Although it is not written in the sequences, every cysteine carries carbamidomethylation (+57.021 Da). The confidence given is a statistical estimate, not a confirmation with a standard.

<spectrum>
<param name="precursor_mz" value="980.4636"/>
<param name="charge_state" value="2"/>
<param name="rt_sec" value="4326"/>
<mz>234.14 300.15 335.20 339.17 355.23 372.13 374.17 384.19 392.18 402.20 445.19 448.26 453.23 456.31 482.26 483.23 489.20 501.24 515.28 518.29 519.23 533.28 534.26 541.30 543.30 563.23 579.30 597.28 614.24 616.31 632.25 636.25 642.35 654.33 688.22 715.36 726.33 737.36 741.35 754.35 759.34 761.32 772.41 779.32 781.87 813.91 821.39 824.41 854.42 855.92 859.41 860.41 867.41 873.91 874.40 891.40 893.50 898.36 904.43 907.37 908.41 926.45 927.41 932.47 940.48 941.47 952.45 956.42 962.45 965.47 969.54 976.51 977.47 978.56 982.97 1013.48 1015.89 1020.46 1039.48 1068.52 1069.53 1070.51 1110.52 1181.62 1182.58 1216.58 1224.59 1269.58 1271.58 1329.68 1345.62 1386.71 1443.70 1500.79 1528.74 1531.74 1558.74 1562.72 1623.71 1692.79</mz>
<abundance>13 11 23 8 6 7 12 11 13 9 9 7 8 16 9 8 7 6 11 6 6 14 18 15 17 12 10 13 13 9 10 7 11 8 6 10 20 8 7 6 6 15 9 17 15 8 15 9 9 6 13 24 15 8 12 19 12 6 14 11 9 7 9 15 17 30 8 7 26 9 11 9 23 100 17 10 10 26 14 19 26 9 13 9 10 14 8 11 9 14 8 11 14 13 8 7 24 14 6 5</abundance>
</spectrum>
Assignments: y2 +SK 234.14, y3 +T 335.20, y4 +F 482.26, y5 +D 597.28, y6 +E 726.33, y8 +TL 940.48, y9 +Q 1068.52, y10 +L 1181.62, y12 +DF 1443.70, y13 +D 1558.74, y15²⁺ +ST 873.91, b5 402.20, b7 +DD 632.25, b8 +F 779.32, b10 +LQ 1020.46, y14-H2O²⁺ 821.39, b5-H2O 384.19, b7-H2O 614.24, b8-H2O 761.32, b9-H2O 874.40, b12-H2O 1216.58, b13-H2O 1345.62
Candidate peptides:
#1 AAASTDDFLQTLEDFTSK: confident, 99%
Modifications: none
Chemical formula: C85H130N20O33
Theoretical neutral mass: 1958.9109 Da
Precursor mass error: +0.9 ppm
Intensity explained: 25%
Cleavages seen: 12 of 17
Neutral mass: 1958.913 Da

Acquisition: Taxon: Arabidopsis thaliana. Recorded for this sample: extract: IgG bead affinity purification, in-gel tryptic digest. Protein cleavage by trypsin. Spectrometer: maXis.